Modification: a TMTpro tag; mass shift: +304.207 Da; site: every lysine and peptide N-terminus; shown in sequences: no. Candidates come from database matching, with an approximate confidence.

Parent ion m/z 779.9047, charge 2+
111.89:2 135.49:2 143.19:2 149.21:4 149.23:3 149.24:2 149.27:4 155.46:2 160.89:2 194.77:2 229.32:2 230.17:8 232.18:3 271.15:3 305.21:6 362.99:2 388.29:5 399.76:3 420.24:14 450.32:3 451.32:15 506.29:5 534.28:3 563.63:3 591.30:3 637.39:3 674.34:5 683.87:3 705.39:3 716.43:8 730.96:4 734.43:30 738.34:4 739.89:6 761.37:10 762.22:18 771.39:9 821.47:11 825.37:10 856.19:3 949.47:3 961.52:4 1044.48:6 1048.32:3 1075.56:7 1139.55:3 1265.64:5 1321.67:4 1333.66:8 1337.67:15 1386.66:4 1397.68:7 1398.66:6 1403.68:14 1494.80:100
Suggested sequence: DNGM[Oxidation]SPGEK - near certain, 99%
Theoretical neutral mass: 1557.7954 Da
Precursor error: -0.4 ppm
Matched intensity: 37%
Taxon: Mus musculus
Precursor neutral mass: 1557.795 Da
Stretches of unproven order: G7-E8
Annotated peaks:
451.32	y1
637.39	y3
734.43	y4
821.47	y5
1139.55	y8
420.24	b1
534.28	b2
591.30	b3
738.34	b4
825.37	b5
716.43	y4-H2O
961.52	y7-CH4SO
1075.56	y8-CH4SO
674.34	b4-CH4SO
761.37	b5-CH4SO
1044.48	b8-CH4SO
506.29	a2
771.39	precursor-NH3++
305.21	intact tag

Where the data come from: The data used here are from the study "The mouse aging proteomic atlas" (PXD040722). Taxonomy: Mus musculus. The sample: strain: C57BL/6J; genotype: wild type; mixed in run: ages 6, 15, 24 and 30 months. Proteolysis was carried out with trypsin. The measurements were made on Orbitrap Fusion Lumos.